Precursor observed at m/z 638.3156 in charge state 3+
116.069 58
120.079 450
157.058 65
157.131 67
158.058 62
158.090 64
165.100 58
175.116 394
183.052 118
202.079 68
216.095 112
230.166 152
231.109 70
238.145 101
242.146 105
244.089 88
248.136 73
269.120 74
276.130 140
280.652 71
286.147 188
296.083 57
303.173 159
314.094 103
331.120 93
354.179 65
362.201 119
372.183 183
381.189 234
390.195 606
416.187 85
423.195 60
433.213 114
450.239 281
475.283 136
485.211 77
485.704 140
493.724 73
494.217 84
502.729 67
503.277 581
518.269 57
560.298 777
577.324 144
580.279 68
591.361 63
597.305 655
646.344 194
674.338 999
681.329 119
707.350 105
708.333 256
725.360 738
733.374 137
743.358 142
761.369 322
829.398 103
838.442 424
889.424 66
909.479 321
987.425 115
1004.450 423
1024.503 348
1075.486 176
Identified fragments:
120.08: imm F
158.09: y1-NH3
175.12: y1
202.08: internal-NS
216.10: internal-SQ
230.17: tag ion
242.15: internal-LQ
244.09: internal-QD
248.14: internal-QF-CO
276.13: internal-QF
286.15: y2-NH3
303.17: y2
331.12: internal-SQD
362.20: a1
372.18: internal-LGNS
390.20: b1
423.20: internal-QFF
433.21: y3-NH3
450.24: y3
475.28: a2
503.28: b2
560.30: b3
580.28: y4-NH3
597.31: y4
646.34: a4
674.34: b4
708.33: y5-NH3
725.36: y5
733.37: a5
743.36: b5-H2O
761.37: b5
838.44: y6
889.42: b6
909.48: y7
987.43: b7-NH3
1004.45: b7
1024.50: y8
1075.49: b8
Best candidate: [TMT6plex]-C[Carbamidomethyl]LGNSQDALQFFQR
Chance of being right: 0.99
Lower-ranked matches: -
Modified residues: a TMT 6/10/11-plex tag on the N-terminus and carbamidomethylation on C1
Elemental formula: C80[13C]4H130N23[15N]O25S
Calculated mass: 1911.9464 Da
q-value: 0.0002
Protein: Tetratricopeptide repeat protein 39C (Ttc39c, Q8VE09)
Protein positions: 494-507
Species: Mus musculus
Observed mass: 1911.925 Da

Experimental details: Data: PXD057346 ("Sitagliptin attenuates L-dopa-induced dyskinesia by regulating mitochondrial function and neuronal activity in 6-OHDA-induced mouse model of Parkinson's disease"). The specimen is from Mus musculus. Conditions of this sample: run type: fraction series; material: striatum; mixed conditions: vehicle + L-dopa and sitagliptin + L-dopa; fraction: fraction 09. Protease used: trypsin. Instrument: Orbitrap Exploris 240, HCD.